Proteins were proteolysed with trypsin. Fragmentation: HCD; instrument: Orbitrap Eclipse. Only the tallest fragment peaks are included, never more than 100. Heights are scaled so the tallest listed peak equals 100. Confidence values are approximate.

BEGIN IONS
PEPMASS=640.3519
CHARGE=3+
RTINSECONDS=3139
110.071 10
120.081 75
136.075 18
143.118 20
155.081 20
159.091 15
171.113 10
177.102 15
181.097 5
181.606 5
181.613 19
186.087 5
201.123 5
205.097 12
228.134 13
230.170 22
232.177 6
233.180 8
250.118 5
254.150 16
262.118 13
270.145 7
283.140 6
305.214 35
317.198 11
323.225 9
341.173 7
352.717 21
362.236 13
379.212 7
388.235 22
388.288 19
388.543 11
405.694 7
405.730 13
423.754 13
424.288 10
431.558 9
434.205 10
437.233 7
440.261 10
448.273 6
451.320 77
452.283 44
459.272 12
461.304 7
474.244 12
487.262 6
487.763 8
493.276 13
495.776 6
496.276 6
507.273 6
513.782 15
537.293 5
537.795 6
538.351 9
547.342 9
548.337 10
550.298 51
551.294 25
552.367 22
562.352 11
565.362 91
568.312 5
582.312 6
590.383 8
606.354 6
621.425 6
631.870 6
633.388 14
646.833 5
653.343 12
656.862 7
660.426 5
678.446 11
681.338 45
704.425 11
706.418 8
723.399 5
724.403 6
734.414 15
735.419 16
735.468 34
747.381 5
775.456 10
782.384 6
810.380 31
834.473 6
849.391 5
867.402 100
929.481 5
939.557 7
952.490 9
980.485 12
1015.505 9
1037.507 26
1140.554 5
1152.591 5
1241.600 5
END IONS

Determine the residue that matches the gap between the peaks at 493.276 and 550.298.
With a residue mass of 57.021, glycine (G) matches the gap of 57.022.

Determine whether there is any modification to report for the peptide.
Yes, namely a TMTpro tag on the N-terminus and a TMTpro tag on K13.

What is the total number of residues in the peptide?
It contains 13 residues.

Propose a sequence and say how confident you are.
{"(tmtpro)-GMGMEGIGFGINK(tmtpro)": "high, 99%"}

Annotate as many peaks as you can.
F immonium = 120.08 | internal GI-CO = 143.12 | internal GI = 171.11 | internal GF-CO = 177.10 | internal GF = 205.10 | internal IN = 228.13 | internal GFG = 262.12 | cleaved tag = 305.21 | b1 = 362.24 | y1 = 451.32 | b2 = 493.28 | y2-NH3 = 548.34 | b3 = 550.30 | y2 = 565.36 | a4 = 653.34 | y3 = 678.45 | b4 = 681.34 | y4 = 735.47 | a5 = 782.38 | b5 = 810.38 | b6-H2O = 849.39 | b6 = 867.40 | y6 = 939.56 | a7 = 952.49 | b7 = 980.49 | b8 = 1037.51 | b10 = 1241.60

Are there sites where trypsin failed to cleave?
None present.

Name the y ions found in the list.
y1, y2, y3, y4 and y6.